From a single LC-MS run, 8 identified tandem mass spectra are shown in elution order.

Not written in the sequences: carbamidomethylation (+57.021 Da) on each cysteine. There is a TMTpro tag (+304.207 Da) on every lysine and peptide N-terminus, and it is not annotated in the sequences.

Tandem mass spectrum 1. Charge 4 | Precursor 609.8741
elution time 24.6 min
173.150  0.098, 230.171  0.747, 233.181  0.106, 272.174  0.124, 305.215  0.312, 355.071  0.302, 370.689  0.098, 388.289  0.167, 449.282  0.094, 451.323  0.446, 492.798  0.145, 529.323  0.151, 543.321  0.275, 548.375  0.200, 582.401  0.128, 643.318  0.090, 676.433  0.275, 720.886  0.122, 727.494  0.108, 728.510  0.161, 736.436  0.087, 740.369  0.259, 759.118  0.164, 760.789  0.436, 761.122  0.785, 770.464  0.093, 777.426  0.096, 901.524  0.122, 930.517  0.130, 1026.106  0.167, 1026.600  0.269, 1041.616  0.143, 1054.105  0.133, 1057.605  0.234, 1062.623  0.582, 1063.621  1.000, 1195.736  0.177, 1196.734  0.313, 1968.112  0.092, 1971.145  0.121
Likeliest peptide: KCSTPEEIKK - secure, 99%
Calculated monoisotopic mass: 2435.4564 Da
From protein: Destrin (Dstn, Q9R0P5)
Fragment matches: {"tag ion": 305.215, "b2(2+)": 449.282, "y1": 451.323, "b3(2+)": 492.798, "b4(2+)": 543.321, "y6(2+)": 676.433, "b7(2+)": 720.886, "y8(2+)": 770.464, "b8(2+)": 777.426}

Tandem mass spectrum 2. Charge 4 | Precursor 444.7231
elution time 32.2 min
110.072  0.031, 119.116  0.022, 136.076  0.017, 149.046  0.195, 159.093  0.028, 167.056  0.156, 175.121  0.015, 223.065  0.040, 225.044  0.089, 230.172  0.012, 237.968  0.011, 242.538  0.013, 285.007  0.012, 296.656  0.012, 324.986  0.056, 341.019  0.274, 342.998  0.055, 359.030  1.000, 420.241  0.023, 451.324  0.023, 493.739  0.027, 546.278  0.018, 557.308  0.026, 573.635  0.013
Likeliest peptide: DHWNEMLAYHR - probable, 90%
Calculated monoisotopic mass: 1774.8534 Da
From protein: Synaptotagmin-10 (Syt10, Q9R0N4)
Fragment matches: {"imm. H": 110.072, "imm. Y": 136.076, "imm. W": 159.093, "y1": 175.121, "b1": 420.241, "b5(2+)": 493.739, "y4": 546.278, "b2": 557.308}

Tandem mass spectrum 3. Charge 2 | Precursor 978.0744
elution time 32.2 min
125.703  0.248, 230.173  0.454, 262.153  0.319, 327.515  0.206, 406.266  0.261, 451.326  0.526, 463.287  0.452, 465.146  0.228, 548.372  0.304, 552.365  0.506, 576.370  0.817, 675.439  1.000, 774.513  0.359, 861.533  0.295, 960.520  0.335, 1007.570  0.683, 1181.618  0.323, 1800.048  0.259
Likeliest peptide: TGLVVSSPTQETK - secure, 99%
Calculated monoisotopic mass: 1954.1232 Da
From protein: Transmembrane protein 19 (Tmem19, Q91W52)
Fragment matches: {"b1": 406.266, "y1": 451.326, "b2": 463.287, "a3": 548.372, "y2": 552.365, "b3": 576.370, "b4": 675.439, "b5": 774.513, "b6": 861.533, "y6": 1007.570, "y8": 1181.618}

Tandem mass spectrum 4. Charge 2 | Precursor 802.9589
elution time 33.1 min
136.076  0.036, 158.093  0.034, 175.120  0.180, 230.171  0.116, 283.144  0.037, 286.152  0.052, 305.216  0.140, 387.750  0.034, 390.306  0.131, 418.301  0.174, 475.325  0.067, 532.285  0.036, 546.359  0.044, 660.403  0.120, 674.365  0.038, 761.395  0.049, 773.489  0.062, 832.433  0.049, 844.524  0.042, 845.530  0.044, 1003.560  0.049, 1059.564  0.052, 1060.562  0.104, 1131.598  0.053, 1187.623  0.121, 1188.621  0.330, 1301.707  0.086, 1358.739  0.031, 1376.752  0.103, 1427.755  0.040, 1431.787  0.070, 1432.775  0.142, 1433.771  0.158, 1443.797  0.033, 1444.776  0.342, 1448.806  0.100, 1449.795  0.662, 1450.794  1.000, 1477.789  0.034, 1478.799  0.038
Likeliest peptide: LGAGGLASAAASAQR - secure, 99%
Calculated monoisotopic mass: 1603.8967 Da
From protein: Proline-rich transmembrane protein 1 (Prrt1, O35449)
Fragment matches: {"y1-NH3": 158.093, "y1": 175.120, "y2-NH3": 286.152, "tag ion": 305.216, "a1": 390.306, "b1": 418.301, "b2": 475.325, "y5": 532.285, "b3": 546.359, "b5": 660.403, "y7": 674.365, "y8": 761.395, "b6": 773.489, "y9": 832.433, "b7": 844.524, "b7+i": 845.530, "y12": 1059.564, "y14": 1187.623}

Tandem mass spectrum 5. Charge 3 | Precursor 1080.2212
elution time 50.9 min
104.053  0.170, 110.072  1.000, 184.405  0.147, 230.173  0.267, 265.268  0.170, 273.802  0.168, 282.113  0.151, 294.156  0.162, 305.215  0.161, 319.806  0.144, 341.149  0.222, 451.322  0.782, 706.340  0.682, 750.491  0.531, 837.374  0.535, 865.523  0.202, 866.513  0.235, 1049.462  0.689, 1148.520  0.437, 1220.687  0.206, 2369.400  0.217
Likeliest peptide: DDGNMPDVPSHPQDPLGPSLDWLK - probable, 90%
Calculated monoisotopic mass: 3237.6262 Da
From protein: NADH dehydrogenase [ubiquinone] 1 alpha subcomplex subunit 3 (Ndufa3, Q9CQ91)
Fragment matches: {"imm. M": 104.053, "imm. H": 110.072, "tag ion": 305.215, "int PQD": 341.149, "y1": 451.322, "b4": 706.340, "y3": 750.491, "b5": 837.374, "y4": 865.523, "b7": 1049.462, "b8": 1148.520}

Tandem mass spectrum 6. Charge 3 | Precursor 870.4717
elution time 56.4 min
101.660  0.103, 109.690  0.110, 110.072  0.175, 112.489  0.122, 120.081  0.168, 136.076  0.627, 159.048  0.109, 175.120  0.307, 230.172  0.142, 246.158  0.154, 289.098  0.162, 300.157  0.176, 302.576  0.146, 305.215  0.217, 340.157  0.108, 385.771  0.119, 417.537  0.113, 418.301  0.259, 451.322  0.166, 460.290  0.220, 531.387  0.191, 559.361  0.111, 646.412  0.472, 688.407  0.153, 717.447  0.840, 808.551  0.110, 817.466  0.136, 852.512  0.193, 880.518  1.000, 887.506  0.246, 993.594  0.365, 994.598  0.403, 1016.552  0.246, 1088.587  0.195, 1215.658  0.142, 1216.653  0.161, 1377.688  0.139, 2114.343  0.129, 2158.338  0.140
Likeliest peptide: LIDAYIIQCQAEAQEVTIAR - secure, 99%
Calculated monoisotopic mass: 2608.3855 Da
From protein: BRO1 domain-containing protein BROX (Brox, Q8K2Q7)
Fragment matches: {"imm. Y": 136.076, "y1": 175.120, "y2": 246.158, "int QC": 289.098, "int IDA": 300.157, "tag ion": 305.215, "b1": 418.301, "y4": 460.290, "b2": 531.387, "y5": 559.361, "b3": 646.412, "y6": 688.407, "b4": 717.447, "b5": 880.518, "y8": 887.506, "b6": 993.594, "b6+i": 994.598, "y9": 1016.552, "y11": 1215.658, "y11+i": 1216.653}

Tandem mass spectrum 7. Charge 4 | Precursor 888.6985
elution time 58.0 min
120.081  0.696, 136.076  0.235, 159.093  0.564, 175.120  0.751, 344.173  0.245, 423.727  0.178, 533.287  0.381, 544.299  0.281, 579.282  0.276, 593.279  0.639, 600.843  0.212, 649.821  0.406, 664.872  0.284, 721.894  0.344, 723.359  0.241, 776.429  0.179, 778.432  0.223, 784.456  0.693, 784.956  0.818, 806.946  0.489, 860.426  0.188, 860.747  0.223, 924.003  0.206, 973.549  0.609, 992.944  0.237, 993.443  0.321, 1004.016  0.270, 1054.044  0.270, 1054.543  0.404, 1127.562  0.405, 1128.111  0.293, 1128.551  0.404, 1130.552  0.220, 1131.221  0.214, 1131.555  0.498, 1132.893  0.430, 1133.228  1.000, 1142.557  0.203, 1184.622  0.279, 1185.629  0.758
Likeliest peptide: RECFGACLFTCYDLLRPDVVLETAWR - probable, 90%
Calculated monoisotopic mass: 3550.7484 Da
Fragment matches: {"imm. F": 120.081, "imm. Y": 136.076, "imm. W": 159.093, "y1": 175.120, "y2-NH3": 344.173, "y4": 533.287, "b7(2+)": 593.279, "b8(2+)": 649.821, "b9(2+)": 723.359, "y13(2+)": 784.456, "y13(2+)+i": 784.956, "b18(3+)": 860.426, "y8": 973.549, "b13(2+)": 992.944, "b13(2+)+i": 993.443, "y17(2+)": 1054.044, "y17(2+)+i": 1054.543, "y18(2+)": 1127.562, "y10": 1185.629}

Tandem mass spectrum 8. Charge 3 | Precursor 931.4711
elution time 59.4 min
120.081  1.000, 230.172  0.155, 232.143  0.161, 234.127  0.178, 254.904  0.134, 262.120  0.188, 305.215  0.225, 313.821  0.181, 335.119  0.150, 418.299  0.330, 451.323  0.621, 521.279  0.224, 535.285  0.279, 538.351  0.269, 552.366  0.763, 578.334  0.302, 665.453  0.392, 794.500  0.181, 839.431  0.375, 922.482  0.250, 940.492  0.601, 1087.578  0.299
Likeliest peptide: LCFNTFFNFEDMQEITK - secure, 99%
Calculated monoisotopic mass: 2791.3847 Da
From protein: Protein NDRG4 (Ndrg4, Q8BTG7)
Fragment matches: {"imm. F": 120.081, "int FN-CO": 234.127, "int FN": 262.120, "tag ion": 305.215, "b1": 418.299, "y1": 451.323, "y2": 552.366, "b2": 578.334, "y3": 665.453, "y4": 794.500, "b4": 839.431, "b5-H2O": 922.482, "b5": 940.492, "b6": 1087.578}

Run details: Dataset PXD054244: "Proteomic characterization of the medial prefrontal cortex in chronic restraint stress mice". The analysed material came from Mus musculus. Conditions of this sample: material: medial prefrontal cortex. The peptides result from digestion with trypsin. The instrument used was Orbitrap Fusion Lumos.